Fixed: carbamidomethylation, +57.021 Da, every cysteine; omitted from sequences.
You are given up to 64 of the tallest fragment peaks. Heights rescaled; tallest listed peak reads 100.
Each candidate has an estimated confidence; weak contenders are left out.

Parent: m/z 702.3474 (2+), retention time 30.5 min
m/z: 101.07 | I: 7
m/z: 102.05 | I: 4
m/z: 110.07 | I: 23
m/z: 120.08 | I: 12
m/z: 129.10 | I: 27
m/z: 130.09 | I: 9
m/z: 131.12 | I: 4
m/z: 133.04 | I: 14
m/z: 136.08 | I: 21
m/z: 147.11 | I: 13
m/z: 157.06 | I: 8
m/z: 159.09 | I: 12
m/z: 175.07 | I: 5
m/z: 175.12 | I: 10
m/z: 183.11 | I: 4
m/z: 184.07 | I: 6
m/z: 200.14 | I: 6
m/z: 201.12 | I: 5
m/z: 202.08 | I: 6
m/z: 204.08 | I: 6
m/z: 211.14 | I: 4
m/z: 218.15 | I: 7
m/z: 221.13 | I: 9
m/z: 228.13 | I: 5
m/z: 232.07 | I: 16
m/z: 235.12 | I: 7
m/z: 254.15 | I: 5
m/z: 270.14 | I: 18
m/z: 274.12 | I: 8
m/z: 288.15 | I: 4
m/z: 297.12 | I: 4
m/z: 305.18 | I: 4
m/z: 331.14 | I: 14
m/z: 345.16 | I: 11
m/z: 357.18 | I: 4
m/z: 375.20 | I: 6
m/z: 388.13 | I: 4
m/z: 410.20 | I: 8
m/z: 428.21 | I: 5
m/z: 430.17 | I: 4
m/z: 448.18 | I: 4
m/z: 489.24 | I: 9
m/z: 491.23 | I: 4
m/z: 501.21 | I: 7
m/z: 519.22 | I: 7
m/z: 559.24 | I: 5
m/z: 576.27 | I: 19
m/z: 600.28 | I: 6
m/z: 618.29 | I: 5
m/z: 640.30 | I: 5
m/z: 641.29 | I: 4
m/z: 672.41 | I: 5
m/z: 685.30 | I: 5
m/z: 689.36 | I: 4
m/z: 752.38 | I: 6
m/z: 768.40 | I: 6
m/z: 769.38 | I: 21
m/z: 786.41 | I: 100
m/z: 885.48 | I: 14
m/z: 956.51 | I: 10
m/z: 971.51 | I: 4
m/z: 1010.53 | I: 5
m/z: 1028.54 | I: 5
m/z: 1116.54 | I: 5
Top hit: SSLCAVPLSNNNK [90%]
Modified residues: only the fixed ones; Elemental formula: C57H98N18O21S; Calculated monoisotopic mass: 1402.6875 Da; Precursor error: -5.1 ppm; Cleavages seen: 10 of 12; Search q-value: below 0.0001; Protein: Uncharacterized protein (PTTT1_LOCUS10215, A0A8J9SY60); Residues: 224-236; Taxon: Phaeodactylum tricornutum; Observed mass: 1402.680 Da; Stretches of unproven order: none
Fragment matches:
  129.10 y1-H2O+
  130.09 y1-NH3+
  133.04 C(cam) immonium
  147.11 y1+
  157.06 b2-H2O+
  175.07 b2+
  183.11 int(SL-H2O)
  184.07 int(SN-H2O)
  201.12 int(SL)
  202.08 int(SN)
  204.08 int(CA-CO)
  211.14 int(PL)
  232.07 int(CA)
  270.14 b3-H2O+
  274.12 int(LC)
  288.15 b3+
  331.14 int(CAV)
  345.16 int(LCA)
  375.20 y3+
  430.17 b4-H2O+
  448.18 b4+
  489.24 y4+
  491.23 a5+
  501.21 b5-H2O+
  519.22 b5+
  559.24 y5-NH3+
  576.27 y5+
  600.28 b6-H2O+
  618.29 b6+
  689.36 y6+
  768.40 y7-H2O+
  769.38 y7-NH3+
  786.41 y7+
  885.48 y8+
  956.51 y9+
  1116.54 y10+

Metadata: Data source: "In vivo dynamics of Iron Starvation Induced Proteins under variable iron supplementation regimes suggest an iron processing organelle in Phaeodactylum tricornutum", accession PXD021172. Taxon: Phaeodactylum tricornutum. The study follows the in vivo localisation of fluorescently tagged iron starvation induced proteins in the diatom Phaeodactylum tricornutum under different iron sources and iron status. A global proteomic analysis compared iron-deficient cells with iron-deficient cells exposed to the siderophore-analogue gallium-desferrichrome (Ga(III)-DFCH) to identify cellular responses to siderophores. Sample conditions: material: cells. Digest: trypsin. The instrument in this experiment was Q Exactive Plus.